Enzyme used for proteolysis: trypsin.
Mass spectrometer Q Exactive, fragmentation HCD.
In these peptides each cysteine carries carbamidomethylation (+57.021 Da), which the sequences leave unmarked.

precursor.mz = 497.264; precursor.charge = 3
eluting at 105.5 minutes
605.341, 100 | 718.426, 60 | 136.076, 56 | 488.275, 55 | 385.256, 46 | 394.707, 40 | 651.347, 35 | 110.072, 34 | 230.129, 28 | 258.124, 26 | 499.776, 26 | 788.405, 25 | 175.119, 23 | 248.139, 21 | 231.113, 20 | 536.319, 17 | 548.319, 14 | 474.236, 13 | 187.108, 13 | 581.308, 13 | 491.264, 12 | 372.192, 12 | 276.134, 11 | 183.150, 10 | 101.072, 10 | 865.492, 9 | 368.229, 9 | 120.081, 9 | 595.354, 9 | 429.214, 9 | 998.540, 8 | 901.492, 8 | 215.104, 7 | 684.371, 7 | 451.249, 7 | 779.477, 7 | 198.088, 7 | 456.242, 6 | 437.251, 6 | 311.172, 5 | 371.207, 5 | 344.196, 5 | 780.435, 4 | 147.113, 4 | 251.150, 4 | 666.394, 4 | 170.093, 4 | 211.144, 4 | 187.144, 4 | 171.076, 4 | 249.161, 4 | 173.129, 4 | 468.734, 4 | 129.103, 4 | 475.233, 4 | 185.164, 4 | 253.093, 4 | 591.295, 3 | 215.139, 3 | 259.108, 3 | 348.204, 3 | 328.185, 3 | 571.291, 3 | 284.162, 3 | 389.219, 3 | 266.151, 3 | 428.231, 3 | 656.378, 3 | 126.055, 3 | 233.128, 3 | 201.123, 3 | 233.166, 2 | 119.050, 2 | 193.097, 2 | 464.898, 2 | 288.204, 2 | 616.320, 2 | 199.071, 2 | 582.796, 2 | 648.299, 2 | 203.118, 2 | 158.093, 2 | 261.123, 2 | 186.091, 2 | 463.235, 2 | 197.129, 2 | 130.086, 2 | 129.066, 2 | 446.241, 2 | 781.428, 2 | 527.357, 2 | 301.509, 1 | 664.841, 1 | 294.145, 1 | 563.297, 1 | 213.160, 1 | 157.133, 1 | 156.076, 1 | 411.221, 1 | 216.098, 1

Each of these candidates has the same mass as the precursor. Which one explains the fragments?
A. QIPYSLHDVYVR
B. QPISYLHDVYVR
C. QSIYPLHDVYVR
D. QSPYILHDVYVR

Option C. The b and y ions that match come to 8 for A, 8 for B, 12 for C and 9 for D.

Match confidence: confident
Annotation: 101.07 -> a1 | 110.07 -> imm(H) | 136.08 -> imm(Y) | 158.09 -> y1-17 | 175.12 -> y1 | 198.09 -> b2-18 | 199.07 -> b2-17 | 216.10 -> b2 | 311.17 -> b3-18 | 348.20 -> PLH internal | 394.71 -> y6^2 | 411.22 -> b7-18^2 | 437.25 -> y3 | 451.25 -> y7^2 | 468.73 -> b8-18^2 | 474.24 -> b4-18 | 491.26 -> p-18^3 | 499.78 -> y8^2 | 536.32 -> y4 | 571.29 -> b5-18 | 581.31 -> y9^2 | 651.35 -> y5 | 684.37 -> b6-18 | 788.41 -> y6 | 901.49 -> y7 | 998.54 -> y8